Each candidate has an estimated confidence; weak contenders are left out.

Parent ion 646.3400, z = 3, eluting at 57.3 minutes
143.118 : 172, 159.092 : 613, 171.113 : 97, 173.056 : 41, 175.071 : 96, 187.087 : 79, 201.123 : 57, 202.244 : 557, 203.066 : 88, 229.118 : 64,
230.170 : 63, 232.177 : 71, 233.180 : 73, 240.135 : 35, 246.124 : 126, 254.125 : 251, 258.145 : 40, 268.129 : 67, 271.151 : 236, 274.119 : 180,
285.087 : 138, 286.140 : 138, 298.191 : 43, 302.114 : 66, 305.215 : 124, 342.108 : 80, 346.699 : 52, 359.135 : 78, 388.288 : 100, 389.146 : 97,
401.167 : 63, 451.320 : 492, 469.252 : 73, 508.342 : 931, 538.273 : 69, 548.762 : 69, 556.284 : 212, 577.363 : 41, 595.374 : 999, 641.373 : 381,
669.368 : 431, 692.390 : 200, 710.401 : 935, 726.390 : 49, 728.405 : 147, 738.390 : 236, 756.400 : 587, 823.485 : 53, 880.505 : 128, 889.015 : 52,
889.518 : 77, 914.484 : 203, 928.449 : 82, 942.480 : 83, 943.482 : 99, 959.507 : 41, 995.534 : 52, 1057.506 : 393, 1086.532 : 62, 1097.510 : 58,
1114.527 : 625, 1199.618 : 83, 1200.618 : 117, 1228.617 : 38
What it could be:
#1 YAPSGFYIASGDISGK(tmtpro)	45%
Identified fragments: int ISG-H2O at 240.14, int ISG at 258.15, int GDI at 286.14, y3++ at 298.19, cleaved tag at 305.22, y1+ at 451.32, y2+ at 508.34, y3-H2O+ at 577.36, y3+ at 595.37, y5+ at 823.49, y6+ at 880.51, b10+ at 1057.51, a11+ at 1086.53, b11+ at 1114.53

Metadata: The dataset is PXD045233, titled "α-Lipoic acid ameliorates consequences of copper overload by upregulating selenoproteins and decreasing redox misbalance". Taxon: Mus musculus. The digesting enzyme was trypsin. Fragmentation: HCD.